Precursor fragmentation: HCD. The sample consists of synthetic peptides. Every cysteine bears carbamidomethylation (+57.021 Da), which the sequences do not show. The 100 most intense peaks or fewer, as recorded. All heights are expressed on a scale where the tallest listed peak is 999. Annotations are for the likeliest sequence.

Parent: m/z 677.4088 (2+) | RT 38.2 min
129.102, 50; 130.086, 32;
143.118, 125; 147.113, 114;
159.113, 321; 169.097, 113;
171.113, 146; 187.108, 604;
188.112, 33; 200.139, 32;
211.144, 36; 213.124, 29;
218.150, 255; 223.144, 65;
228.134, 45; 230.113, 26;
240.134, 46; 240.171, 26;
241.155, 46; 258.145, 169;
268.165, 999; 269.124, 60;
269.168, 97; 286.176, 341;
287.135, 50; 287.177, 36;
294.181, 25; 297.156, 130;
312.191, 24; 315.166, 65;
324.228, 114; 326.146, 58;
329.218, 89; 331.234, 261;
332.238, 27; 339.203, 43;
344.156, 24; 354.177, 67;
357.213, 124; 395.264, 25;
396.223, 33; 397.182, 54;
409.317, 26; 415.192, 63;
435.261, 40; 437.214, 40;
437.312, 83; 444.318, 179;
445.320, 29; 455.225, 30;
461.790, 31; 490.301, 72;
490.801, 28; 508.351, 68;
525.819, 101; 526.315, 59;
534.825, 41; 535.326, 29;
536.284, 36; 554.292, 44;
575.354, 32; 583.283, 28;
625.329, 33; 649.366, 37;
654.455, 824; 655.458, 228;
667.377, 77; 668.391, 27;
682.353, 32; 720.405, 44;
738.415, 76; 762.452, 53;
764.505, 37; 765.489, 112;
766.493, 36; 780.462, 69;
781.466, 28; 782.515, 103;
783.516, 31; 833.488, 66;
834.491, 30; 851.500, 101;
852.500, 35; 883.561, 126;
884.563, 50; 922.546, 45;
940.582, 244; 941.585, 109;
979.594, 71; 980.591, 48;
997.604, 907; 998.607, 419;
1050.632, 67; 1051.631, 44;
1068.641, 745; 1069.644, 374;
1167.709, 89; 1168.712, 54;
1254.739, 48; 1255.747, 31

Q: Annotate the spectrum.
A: y1 +K (147.11), y2 +A (218.15), y3 +L (331.23), y4 +L (444.32), y6 +PL (654.46), y7 +Q (782.52), y8 +T (883.56), y9 +G (940.58), y10 +G (997.60), y11 +A (1068.64), y11²⁺ (534.83), y12 +V (1167.71), y13 +S (1254.74), b2 +VS (187.11), b3 +V (286.18), b4 +A (357.21), y1-H2O (129.10), y1-NH3 (130.09), y2-H2O (200.14), y7-NH3 (765.49), y9-H2O²⁺ (461.79), y10-H2O (979.59), y10-H2O²⁺ (490.30), y11-H2O (1050.63), y11-H2O²⁺ (525.82), y12-H2O²⁺ (575.35), b2-H2O (169.10), b3-H2O (268.17), b4-H2O (339.20), b5-H2O (396.22), b7-H2O (554.29), b8-H2O (682.35), a2 (159.11), a4 (329.22), VA-CO internal (143.12), VA internal (171.11), PL internal (211.14), VAG internal (228.13), TQ internal (230.11), SVA-H2O internal (240.13), SVA internal (258.15), GTQ-H2O internal (269.12), GTQ internal (287.14), SVAG internal (315.17), PLL internal (324.23), GGTQ internal (344.16), PLLL internal (437.31), PLLLA internal (508.35), b2 M+1 (188.11), b3-H2O M+1 (269.17), b3 M+1 (287.18), y3 M+1 (332.24), y4 M+1 (445.32), y10-H2O²⁺ M+1 (490.80), y11²⁺ M+1 (535.33), y6 M+1 (655.46), y7-NH3 M+1 (766.49), y7 M+1 (783.52), y8 M+1 (884.56), y9 M+1 (941.59), y10-H2O M+1 (980.59), y10 M+1 (998.61), y11-H2O M+1 (1051.63), y11 M+1 (1069.64), y12 M+1 (1168.71), y13 M+1 (1255.75)

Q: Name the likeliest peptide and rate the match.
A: VSVAGGTQPLLLAK, 99%

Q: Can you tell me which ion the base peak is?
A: What appears at m/z 268.165 is b3-H2O, namely the first 3 residues (VSV), charge 1+ after loss of water.

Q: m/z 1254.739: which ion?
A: m/z 1254.739 is identified as y13, representing the last 13 residues (SVAGGTQPLLLAK), charge 1+.